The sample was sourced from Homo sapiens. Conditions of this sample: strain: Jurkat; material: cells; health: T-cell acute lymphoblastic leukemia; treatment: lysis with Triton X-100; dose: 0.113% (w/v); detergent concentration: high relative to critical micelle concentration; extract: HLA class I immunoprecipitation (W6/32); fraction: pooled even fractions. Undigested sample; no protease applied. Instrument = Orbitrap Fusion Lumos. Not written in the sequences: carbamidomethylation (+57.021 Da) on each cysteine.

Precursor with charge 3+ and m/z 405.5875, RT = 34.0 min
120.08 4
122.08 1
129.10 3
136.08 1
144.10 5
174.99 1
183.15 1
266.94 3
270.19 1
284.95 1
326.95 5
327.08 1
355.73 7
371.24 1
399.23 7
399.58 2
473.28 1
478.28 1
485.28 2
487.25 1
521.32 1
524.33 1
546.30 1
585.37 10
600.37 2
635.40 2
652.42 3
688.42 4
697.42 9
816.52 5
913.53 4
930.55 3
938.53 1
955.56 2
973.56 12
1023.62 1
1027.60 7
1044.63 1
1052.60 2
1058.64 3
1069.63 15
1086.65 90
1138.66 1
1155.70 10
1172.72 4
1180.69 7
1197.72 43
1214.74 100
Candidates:
1) RLEFPRRLK | 90%
PTMs: none; Chemical formula: C55H95N19O12; Calculated monoisotopic mass: 1213.7408 Da; Matched intensity: 35%; Bond coverage: 5 of 8; Protein match: Protein phosphatase 1M (PPM1M, Q96MI6); Location: 279-287; Precursor neutral mass: 1213.741 Da; Residues whose order the peaks leave open: P5-R7, L8-K9
Fragment ions:
816.52	y6
473.28	y7(2+)
1058.64	y8
270.19	b2
399.23	b3
546.30	b4
955.56	b7
478.28	b7(2+)
129.10	y1-H2O
652.42	y5-NH3
521.32	y8-NH3(2+)
938.53	b7-NH3
371.24	a3
399.58	precursor-H2O(3+)
1214.74	precursor
120.08	immonium F